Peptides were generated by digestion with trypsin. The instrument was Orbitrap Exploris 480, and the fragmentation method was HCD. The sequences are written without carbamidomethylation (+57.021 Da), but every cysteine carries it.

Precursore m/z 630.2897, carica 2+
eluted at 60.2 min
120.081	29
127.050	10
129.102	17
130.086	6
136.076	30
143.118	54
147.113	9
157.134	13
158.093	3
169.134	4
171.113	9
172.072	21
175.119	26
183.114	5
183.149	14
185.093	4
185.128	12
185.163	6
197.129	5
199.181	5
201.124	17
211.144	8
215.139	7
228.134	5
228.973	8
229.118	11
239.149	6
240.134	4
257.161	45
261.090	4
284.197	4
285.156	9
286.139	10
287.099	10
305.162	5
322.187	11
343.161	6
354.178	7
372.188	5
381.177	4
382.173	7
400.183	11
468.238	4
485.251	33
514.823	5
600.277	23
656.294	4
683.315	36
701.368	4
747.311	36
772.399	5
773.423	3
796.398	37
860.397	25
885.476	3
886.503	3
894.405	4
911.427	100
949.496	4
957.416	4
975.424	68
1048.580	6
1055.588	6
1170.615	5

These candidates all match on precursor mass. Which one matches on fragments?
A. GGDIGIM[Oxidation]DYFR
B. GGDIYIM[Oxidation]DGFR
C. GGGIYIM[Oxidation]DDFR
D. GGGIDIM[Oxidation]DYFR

The answer is D, GGGIDIM[Oxidation]DYFR. Matched b and y fragment ions: 8 for A, 3 for B, 5 for C and 10 for D.

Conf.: 0.99
Explained peaks: F immonium 120.081, Y immonium 136.076, y1-NH3+ 158.093, b3+ 172.072, y1+ 175.119, GGI internal 228.134, a4+ 257.161, b4+ 285.156, GID internal 286.139, y2-NH3+ 305.162, y2+ 322.187, GGID internal 343.161, a5+ 372.188, b5-H2O+ 382.173, b5+ 400.183, y3+ 485.251, y4+ 600.277, y5-CH4SO+ 683.315, y5+ 747.311, y6-CH4SO+ 796.398, y6+ 860.397, y7-CH4SO+ 911.427, y7-H2O+ 957.416, y7+ 975.424